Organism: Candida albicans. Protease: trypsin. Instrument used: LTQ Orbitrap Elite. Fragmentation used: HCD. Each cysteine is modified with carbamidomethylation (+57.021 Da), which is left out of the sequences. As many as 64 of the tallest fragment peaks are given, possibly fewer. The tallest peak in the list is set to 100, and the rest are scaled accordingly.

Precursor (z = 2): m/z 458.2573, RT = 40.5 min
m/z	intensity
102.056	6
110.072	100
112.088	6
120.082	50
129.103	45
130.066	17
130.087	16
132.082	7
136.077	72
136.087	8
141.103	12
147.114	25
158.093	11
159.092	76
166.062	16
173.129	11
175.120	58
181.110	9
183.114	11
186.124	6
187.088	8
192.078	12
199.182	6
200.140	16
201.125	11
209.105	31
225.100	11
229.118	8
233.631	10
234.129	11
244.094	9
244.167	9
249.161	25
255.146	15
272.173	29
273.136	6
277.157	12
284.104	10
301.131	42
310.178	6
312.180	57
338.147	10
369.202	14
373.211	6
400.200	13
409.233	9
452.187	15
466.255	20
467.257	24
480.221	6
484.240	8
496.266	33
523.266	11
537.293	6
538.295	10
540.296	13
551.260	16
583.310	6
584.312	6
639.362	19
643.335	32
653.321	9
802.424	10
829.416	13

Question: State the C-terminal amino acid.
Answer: Arginine, written R.

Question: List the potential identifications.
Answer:
* IYVLDHR (high)

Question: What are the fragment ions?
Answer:
  175.120 y1
  312.180 y2
  540.296 y4
  639.362 y5
  802.424 y6
  277.157 b2
  158.093 y1-NH3
  523.266 y4-NH3
  249.161 a2
  110.072 immonium H
  112.088 immonium R-NH3
  136.077 immonium Y

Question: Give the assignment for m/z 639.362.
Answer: Peak m/z 639.362 -> y5: the last 5 residues (VLDHR), charge 1+.

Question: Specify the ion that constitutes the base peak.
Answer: Peak at m/z 110.072, assigned immonium H: the immonium ion of histidine.

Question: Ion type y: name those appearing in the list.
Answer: y1, y2, y4, y5 and y6.